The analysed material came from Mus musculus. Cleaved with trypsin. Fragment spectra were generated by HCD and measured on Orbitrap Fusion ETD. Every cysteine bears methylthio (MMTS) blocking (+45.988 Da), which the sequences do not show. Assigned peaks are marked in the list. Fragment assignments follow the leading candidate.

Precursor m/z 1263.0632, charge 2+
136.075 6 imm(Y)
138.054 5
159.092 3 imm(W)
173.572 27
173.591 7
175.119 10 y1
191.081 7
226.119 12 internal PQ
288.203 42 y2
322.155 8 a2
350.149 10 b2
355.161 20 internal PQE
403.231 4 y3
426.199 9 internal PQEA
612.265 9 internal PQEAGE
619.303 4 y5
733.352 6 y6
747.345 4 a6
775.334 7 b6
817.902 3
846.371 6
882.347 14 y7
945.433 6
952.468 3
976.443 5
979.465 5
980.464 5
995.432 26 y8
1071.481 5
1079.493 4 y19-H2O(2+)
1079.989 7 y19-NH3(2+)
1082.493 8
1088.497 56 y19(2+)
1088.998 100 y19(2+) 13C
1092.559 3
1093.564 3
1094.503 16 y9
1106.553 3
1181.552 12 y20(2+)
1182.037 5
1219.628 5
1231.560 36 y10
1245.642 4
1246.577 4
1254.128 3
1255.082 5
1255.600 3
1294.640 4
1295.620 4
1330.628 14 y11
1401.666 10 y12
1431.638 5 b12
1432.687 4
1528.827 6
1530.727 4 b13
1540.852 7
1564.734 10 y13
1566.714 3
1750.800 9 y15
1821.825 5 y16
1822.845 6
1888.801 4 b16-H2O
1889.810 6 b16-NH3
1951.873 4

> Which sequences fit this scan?
YWPQEAGEYAVHVLCNSEDIR
Reliability: confident

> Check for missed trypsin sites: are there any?
Missed sites: 0.

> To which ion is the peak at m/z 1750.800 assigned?
The signal at m/z 1750.800 is annotated y15: the last 15 residues (GEYAVHVLCNSEDIR), charge 1+.

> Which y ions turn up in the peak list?
y1, y2, y3, y5, y6, y7, y8, y9, y10, y11, y12, y13, y15, y16, y19 and y20.

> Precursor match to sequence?
That is an error of -1.3 ppm, since the calculated m/z is 1263.0648.